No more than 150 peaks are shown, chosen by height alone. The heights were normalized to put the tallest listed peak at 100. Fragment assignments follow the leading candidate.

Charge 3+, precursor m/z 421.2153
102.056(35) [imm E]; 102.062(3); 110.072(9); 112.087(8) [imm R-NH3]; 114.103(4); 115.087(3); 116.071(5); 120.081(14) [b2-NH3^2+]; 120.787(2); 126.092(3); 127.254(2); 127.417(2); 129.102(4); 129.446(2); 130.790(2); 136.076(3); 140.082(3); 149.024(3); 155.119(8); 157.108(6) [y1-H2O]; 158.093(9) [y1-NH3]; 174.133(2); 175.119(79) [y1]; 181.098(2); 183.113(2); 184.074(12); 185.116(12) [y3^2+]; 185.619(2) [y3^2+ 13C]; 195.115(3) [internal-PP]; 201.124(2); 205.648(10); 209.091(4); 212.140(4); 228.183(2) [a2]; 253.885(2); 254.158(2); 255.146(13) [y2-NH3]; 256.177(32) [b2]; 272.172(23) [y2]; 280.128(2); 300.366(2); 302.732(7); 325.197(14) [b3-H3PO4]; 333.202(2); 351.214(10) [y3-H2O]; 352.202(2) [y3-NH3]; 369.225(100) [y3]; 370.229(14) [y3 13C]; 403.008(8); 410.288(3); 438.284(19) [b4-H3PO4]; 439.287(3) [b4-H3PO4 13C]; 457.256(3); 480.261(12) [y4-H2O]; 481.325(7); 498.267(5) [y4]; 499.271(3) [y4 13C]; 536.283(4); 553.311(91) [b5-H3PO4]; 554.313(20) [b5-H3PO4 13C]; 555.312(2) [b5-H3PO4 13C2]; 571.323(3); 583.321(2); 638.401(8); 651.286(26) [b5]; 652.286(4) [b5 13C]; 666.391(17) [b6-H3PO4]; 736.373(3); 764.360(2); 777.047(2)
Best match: RVS(+79.97)LDLEPPR [high, 99%]
PTMs: phosphorylation on S3
Elemental formula: C51H89N16O19P
Monoisotopic mass: 1260.6228 Da
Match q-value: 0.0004
Protein: VPS9 domain-containing protein (NCU06435, U9W2R8)
Location: 59-68
Taxon: Neurospora crassa
Neutral mass: 1260.624 Da
Order taken from the database: R1-V2, S3-D5

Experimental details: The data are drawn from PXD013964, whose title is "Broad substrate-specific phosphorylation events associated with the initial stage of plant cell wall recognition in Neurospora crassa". The specimen is from Neurospora crassa. Recorded for this sample: strain: FGSC 2489; genotype: wild type; medium: Vogel's salts, pre-grown on 2% sucrose; treatment: D-galacturonic acid + L-rhamnose; dose: 1 mM each; time: 2 minute; extract: IMAC phosphopeptide enrichment. Peptides were generated by digestion with trypsin. Instrument: Q Exactive.